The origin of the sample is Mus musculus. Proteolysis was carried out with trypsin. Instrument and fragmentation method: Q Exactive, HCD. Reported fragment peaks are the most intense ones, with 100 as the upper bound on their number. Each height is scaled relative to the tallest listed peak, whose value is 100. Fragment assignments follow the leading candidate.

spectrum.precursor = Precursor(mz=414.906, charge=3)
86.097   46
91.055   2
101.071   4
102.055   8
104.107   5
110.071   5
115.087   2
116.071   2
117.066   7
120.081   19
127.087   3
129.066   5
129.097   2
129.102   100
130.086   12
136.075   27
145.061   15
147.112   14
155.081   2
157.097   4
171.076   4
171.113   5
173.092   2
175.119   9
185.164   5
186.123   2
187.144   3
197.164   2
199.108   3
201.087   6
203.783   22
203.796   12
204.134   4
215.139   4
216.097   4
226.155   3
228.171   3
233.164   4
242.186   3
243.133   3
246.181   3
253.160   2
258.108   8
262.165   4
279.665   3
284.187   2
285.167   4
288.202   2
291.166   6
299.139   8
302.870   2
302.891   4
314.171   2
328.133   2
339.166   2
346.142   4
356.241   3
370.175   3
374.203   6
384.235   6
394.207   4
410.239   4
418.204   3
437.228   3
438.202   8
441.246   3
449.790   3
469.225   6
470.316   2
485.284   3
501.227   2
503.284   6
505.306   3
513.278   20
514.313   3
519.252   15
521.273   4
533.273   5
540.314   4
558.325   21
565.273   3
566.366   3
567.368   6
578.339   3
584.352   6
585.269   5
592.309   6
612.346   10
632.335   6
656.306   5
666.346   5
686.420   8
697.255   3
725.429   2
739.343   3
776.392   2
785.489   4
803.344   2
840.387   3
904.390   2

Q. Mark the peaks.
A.
- 147.112: y1 +K
- 246.181: y2 +V
- 558.325: y6
- 279.665: y6++
- 686.420: y7 +K
- 785.489: y8 +V
- 449.790: y9++ +L
- 514.313: y10++ +E
- 578.339: y12++ +GA
- 145.061: b2 +SG
- 216.097: b3 +A
- 129.102: y1-H2O
- 130.086: y1-NH3
- 228.171: y2-H2O
- 540.314: y6-H2O
- 505.306: y10-H2O++
- 117.066: a2
- 258.108: int. GAE
- 314.171: int. AEL
- 86.097: immonium L/I
- 102.055: immonium E

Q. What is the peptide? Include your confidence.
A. SGAELVKPGASVK
P(correct): 99%